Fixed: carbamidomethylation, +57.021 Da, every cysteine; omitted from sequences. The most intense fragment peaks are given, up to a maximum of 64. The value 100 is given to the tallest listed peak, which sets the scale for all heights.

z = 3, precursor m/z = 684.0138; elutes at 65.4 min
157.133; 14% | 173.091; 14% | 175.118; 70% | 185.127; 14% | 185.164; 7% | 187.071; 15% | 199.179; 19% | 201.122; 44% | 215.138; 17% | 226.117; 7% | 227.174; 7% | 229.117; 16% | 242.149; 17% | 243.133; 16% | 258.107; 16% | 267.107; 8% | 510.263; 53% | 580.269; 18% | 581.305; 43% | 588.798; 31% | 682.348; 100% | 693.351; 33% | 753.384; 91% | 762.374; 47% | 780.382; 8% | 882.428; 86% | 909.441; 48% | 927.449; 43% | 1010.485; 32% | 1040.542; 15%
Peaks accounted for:
175.118  y1
510.263  y4
581.305  y5
682.348  y6
753.384  y7
882.428  y8
1010.485  y9
267.107  b2
580.269  b5
693.351  b6
780.382  b7
927.449  b8
1040.542  b9
762.374  b7-18
909.441  b8-18
157.133  int. AI-28
173.091  int. AT
185.127  int. AI
201.122  int. IS
215.138  int. LE-28
242.149  int. LQ
243.133  int. LE
258.107  int. QE
Proposed peptides:
  EHLEAISFLQEATATAYR, probability 0.99
PTMs: none; Explained intensity: 89%; Cleavages seen: 12 of 17; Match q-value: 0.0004; Neutral mass: 2049.020 Da; Stretches of unproven order: E1-H2, L3-A5, T15-Y17

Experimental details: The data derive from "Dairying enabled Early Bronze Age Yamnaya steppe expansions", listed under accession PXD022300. The sample: organism: Homo sapiens; material: dental calculus (ancient). Protein digestion was performed with trypsin. Acquired on Q Exactive HF.